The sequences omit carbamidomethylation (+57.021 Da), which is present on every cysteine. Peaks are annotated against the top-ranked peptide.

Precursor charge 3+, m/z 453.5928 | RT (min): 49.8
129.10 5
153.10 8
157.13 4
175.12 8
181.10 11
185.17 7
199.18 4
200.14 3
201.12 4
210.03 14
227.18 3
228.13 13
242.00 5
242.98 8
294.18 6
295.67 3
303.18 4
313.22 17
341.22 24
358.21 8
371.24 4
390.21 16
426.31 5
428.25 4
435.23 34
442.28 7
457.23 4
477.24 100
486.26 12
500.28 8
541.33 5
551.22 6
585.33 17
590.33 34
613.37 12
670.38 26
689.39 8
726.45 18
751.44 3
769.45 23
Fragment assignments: {"a2": 157.13, "y1": 175.12, "int. IS": 201.12, "y5++": 295.67, "y2": 303.18, "b3": 313.22, "y3": 390.21, "b4": 428.25, "int. DLEV": 457.23, "y4": 477.24, "int. KDLE": 486.26, "b5": 541.33, "y5": 590.33, "b6": 670.38, "y6": 689.39, "b7-H2O": 751.44, "b7": 769.45}
Top candidate: AIKDLEVISSQR
Est. probability: 0.99
Other candidates: none close
Elemental formula: C58H103N17O20
Calculated monoisotopic mass: 1357.7565 Da
Precursor mass error: +0.0 ppm
Cleavages seen: 9 of 11
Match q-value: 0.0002
Observed mass: 1357.757 Da
Residues whose order the peaks leave open: A1-K3

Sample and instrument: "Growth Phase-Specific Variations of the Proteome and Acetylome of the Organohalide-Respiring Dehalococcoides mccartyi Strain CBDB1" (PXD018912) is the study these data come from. Organism of origin: Dehalococcoides mccartyi CBDB1. Sample details: strain: CBDB1; material: cells; medium: carbonate-buffered synthetic medium with acetate, hydrogen and 1,2,3-trichlorobenzene. Proteins were cut into peptides with trypsin.